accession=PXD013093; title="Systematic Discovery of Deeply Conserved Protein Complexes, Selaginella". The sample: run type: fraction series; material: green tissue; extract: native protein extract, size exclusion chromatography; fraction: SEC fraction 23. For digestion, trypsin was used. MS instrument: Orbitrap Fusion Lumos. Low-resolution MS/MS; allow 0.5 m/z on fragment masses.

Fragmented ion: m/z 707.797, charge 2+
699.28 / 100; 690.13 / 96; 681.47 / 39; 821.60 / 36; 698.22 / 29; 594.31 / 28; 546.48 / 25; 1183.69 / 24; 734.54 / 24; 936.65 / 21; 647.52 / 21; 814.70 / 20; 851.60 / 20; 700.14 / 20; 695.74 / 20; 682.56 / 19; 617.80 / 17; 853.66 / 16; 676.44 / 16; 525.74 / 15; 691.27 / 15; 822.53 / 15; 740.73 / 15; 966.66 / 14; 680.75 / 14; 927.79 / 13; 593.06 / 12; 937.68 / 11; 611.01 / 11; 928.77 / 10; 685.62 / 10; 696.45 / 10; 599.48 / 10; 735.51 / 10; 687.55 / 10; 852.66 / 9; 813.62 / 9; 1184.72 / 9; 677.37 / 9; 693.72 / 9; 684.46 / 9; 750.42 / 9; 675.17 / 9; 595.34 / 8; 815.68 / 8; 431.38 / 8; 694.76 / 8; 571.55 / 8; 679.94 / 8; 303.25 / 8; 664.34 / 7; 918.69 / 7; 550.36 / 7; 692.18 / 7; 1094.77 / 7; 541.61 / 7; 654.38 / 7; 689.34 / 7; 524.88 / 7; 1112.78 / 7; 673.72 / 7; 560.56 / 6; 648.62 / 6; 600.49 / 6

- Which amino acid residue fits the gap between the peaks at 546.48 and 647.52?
  The observed gap, 101.04, agrees with the residue mass of threonine (T), 101.05.

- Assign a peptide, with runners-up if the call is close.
  - [Gln->pyro-Glu]-QGFYDSSTDQAGR (99%)

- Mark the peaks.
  [(303.25, "y3"), (431.38, "y4"), (546.48, "y5"), (647.52, "y6"), (734.54, "y7"), (821.60, "y8"), (936.65, "y9"), (550.36, "y10 2+"), (594.31, "b5"), (681.47, "b6"), (1112.78, "b10"), (1183.69, "b11"), (918.69, "y9-H2O"), (541.61, "y10-H2O 2+"), (664.34, "b6-NH3"), (750.42, "b7-H2O"), (851.60, "b8-H2O"), (699.28, "precursor-H2O 2+"), (595.34, "b5 M+1"), (648.62, "y6 M+1"), (682.56, "b6 M+1"), (735.51, "y7 M+1"), (822.53, "y8 M+1"), (852.66, "b8-H2O M+1"), (937.68, "y9 M+1"), (1184.72, "b11 M+1")]

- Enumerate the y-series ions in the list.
  y3, y4, y5, y6, y7, y8, y9 and y10.

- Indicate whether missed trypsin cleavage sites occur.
  Missed cleavages: none.